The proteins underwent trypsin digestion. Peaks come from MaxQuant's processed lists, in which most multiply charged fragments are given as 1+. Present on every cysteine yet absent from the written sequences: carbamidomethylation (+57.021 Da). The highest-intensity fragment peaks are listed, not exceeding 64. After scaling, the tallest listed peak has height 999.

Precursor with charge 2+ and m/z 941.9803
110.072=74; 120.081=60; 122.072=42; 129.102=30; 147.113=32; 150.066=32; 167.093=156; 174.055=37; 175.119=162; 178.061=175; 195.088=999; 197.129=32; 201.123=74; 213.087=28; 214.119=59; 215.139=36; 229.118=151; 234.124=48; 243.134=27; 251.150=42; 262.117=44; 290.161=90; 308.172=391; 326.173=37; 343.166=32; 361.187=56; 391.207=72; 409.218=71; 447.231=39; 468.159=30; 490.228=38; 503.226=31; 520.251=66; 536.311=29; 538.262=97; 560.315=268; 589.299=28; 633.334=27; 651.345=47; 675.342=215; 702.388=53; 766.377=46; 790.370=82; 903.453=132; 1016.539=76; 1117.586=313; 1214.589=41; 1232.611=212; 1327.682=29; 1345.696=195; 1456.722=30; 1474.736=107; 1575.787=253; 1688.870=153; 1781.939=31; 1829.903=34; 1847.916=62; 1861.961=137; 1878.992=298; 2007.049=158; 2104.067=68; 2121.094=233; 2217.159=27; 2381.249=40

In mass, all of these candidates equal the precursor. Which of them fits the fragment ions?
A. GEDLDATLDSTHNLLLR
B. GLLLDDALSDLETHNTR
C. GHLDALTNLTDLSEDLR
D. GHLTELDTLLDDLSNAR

Option: D; peptide: GHLTELDTLLDDLSNAR. b and y ions matched: 1 for A, 1 for B, 5 for C and 19 for D.

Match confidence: confident, 99%
Labelled peaks:
ion	m/z
immonium H	110.072
a(2)+	167.093
y(1)+	175.119
b(2)+	195.088
internal LT-H2O	197.129
internal LS	201.123
internal LT	215.139
internal LD	229.118
internal EL	243.134
internal HL	251.150
b(3)-H2O+	290.161
b(3)+	308.172
b(4)-H2O+	391.207
b(4)+	409.218
y(4)+	447.231
b(5)-H2O+	520.251
b(5)+	538.262
y(5)+	560.315
b(6)-H2O+	633.334
b(6)+	651.345
y(6)+	675.342
b(7)+	766.377
y(7)+	790.370
y(8)+	903.453
y(9)+	1016.539
y(10)+	1117.586
y(11)+	1232.611
y(12)-H2O+	1327.682
y(12)+	1345.696
y(13)-H2O+	1456.722
y(13)+	1474.736
y(14)+	1575.787
y(15)+	1688.870